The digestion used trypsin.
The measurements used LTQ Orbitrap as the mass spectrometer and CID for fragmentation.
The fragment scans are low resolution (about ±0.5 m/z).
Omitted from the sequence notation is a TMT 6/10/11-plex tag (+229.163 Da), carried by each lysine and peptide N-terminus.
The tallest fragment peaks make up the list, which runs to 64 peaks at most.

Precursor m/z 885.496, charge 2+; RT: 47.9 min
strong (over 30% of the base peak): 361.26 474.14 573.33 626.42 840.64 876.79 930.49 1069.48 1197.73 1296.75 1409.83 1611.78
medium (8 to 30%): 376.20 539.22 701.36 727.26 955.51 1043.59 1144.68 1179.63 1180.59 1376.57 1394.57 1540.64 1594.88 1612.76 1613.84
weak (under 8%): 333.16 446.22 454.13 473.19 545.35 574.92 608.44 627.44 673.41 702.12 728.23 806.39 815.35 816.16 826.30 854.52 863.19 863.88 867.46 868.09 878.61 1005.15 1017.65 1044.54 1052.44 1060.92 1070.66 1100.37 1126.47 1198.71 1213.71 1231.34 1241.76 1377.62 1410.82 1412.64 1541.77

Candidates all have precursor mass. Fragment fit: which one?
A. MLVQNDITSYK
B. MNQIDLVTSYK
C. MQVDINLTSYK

A (MLVQNDITSYK).

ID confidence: very strong
Ions assigned:
376.20,y1+
539.22,y2+
626.42,y3+
727.26,y4+
840.64,y5+
955.51,y6+
1069.48,y7+
1197.73,y8+
1296.75,y9+
1409.83,y10+
361.26,b1+
474.14,b2+
573.33,b3+
701.36,b4+
815.35,b5+
930.49,b6+
1043.59,b7+
1144.68,b8+
1394.57,b10+
608.44,y3-H2O+
1052.44,y7-NH3+
1179.63,y8-H2O+
1180.59,y8-NH3+
1126.47,b8-H2O+
1213.71,b9-H2O+
1376.57,b10-H2O+
333.16,a1+
446.22,a2+
545.35,a3+
673.41,a4+
876.79,p-H2O++
627.44,y3+ isotope
728.23,y4+ isotope
1044.54,b7+ isotope
1070.66,y7+ isotope
1198.71,y8+ isotope
1410.82,y10+ isotope